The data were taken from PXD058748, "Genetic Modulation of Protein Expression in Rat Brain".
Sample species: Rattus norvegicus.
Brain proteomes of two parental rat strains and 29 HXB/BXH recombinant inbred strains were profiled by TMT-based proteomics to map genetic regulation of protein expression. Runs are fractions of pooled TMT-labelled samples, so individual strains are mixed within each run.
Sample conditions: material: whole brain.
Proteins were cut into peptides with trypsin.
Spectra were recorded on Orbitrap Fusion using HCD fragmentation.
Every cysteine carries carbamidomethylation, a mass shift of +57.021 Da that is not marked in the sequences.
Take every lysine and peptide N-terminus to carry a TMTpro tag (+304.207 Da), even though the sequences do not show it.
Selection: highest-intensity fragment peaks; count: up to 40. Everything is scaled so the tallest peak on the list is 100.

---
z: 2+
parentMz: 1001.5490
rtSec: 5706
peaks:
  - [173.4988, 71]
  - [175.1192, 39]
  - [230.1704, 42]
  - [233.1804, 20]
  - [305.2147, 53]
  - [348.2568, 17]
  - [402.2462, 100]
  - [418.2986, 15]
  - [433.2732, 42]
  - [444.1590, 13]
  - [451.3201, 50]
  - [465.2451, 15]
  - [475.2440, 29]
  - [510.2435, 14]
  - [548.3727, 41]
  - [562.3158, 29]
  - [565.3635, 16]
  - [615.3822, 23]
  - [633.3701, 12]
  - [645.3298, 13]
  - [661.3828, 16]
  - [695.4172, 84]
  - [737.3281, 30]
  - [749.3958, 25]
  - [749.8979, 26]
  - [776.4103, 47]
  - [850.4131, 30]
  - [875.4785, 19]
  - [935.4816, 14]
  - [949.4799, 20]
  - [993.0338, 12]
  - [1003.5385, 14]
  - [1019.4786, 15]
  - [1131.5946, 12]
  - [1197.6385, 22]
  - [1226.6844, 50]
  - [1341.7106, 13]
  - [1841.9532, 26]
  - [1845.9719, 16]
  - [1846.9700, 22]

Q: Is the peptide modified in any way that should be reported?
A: None.

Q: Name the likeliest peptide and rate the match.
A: QEVDVQQLIQDAVGR (prob. 99%)

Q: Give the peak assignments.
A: 402.2462 (y4); 305.2147 (whole tag); 1226.6844 (y11); 776.4103 (b4); 433.2732 (b1); 175.1192 (y1); 562.3158 (b2); 875.4785 (b5); 661.3828 (b3); 1003.5385 (b6); 645.3298 (y6); 1341.7106 (y12); 993.0338 (precursor-NH3++); 1131.5946 (b7)

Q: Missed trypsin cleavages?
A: No.

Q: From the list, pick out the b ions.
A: b1, b2, b3, b4, b5, b6 and b7.

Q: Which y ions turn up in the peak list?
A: y1, y4, y6, y11 and y12.